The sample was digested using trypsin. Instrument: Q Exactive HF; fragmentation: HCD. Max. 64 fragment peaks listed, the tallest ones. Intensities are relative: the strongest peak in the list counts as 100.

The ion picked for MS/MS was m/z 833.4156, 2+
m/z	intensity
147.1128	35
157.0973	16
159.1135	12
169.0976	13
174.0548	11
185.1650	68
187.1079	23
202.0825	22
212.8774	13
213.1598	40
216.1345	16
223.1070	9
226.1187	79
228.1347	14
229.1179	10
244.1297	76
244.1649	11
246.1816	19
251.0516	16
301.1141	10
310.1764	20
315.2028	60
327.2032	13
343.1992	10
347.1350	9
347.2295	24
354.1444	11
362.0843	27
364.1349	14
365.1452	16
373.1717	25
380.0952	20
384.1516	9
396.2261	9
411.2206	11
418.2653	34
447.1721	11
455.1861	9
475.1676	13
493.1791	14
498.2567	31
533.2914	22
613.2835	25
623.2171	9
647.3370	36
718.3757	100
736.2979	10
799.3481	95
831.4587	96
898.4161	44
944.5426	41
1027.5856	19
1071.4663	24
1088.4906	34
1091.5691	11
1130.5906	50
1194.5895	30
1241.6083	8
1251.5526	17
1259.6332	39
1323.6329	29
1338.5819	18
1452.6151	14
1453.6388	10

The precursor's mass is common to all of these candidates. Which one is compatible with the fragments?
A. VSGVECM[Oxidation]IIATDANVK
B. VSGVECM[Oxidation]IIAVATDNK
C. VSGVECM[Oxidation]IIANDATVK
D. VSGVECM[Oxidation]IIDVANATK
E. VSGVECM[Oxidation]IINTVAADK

VSGVECM[Oxidation]IIANDATVK, option C. Match counts for b and y ions: 12 for A, 11 for B, 15 for C, 10 for D and 10 for E.

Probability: 99%
Peak assignments: 147.1128 y1 | 157.0973 int GV | 159.1135 a2 | 169.0976 b2-H2O | 187.1079 b2 | 216.1345 a3 | 226.1187 b3-H2O | 229.1179 int VE | 244.1297 b3 | 246.1816 y2 | 251.0516 int CM[Oxidation] | 301.1141 int AND | 315.2028 a4 | 343.1992 b4 | 347.2295 y3 | 362.0843 int ECM[Oxidation]-H2O | 364.1349 int CM[Oxidation]I | 373.1717 int SGVE | 380.0952 int ECM[Oxidation] | 418.2653 y4 | 493.1791 int ECM[Oxidation]I | 533.2914 y5 | 647.3370 y6 | 718.3757 y7 | 831.4587 y8 | 944.5426 y9 | 1027.5856 y10-CH4SO | 1091.5691 y10 | 1130.5906 y11-CH4SO | 1194.5895 y11 | 1259.6332 y12-CH4SO | 1323.6329 y12